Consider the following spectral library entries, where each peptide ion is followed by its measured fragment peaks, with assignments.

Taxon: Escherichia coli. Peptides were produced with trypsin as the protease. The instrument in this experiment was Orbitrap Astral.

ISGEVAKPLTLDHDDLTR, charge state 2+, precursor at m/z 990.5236
1295.657 <100> y11
756.362 <29> y6
444.208 <26>
373.172 <23> int. SGEV
129.102 <19>
387.187 <17> b4
274.103 <15> int. SGE
389.251 <15> y3
1494.794 <14> y13
504.278 <13> y4
1423.750 <12> y12
557.293 <12> b6
458.261 <11> a5
200.139 <11> int. AK
981.518 <10> prec-H2O^2+
486.256 <10> b5
934.483 <8> y17^2+ isotope
286.139 <8> int. GEV
685.386 <8> b7
747.898 <8> y13^2+
890.463 <8> y16^2+
712.883 <7>
529.298 <7> a6
426.198 <7>
648.332 <7> y11^2+
201.123 <6> b2
458.224 <6>
797.934 <6>
512.272 <6>
441.234 <5>
871.390 <5> y7
933.979 <5> y17^2+
984.474 <5> y8
1085.518 <5> y9
359.192 <4> a4
1224.695 <4>
175.119 <4> y1
748.419 <4>
240.134 <4> b3-H2O
413.203 <4>
1198.605 <4> y10
540.287 <4>
825.964 <4>
949.461 <4>
1278.652 <4>
229.118 <4> int. EV
782.439 <3> b8
712.379 <3> y12^2+
539.282 <3> b6-H2O
Estimated confidence: 0.99

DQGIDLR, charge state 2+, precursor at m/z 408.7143
573.334 <100> y5
318.791 <68>
288.202 <53> y2
133.060 <39>
403.229 <34> y3
244.092 <27> b2
361.676 <17>
227.066 <13> b2-NH3
516.313 <12> y4
120.080 <11>
342.195 <11> y6-H2O^2+
301.113 <11> b3
175.118 <10> y1
226.082 <10> b2-H2O
363.789 <9>
290.797 <9>
684.366 <8> y6-NH3
391.195 <7>
216.097 <7> a2
362.793 <7>
336.802 <7>
382.682 <6>
389.771 <6>
317.798 <5>
494.187 <5>
Estimated confidence: 0.99